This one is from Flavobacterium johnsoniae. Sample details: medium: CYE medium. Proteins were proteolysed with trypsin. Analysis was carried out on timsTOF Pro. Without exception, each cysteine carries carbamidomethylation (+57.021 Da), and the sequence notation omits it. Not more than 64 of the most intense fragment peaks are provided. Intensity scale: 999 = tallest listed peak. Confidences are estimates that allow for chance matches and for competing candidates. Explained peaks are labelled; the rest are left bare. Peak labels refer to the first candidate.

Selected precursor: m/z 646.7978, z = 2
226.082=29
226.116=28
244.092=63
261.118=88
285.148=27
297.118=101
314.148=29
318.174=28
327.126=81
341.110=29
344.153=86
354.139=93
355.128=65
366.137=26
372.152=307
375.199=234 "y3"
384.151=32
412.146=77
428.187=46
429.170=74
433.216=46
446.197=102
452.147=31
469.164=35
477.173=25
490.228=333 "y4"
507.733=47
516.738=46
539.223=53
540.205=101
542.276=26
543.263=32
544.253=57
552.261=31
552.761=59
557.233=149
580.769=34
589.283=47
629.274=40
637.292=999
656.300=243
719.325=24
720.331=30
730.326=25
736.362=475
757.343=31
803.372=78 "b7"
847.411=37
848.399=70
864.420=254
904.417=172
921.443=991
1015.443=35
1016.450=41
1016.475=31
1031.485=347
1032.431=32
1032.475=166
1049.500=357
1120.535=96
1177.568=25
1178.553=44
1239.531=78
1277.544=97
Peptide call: EMGLSREDAER, 60%
Observed mass: 1291.581 Da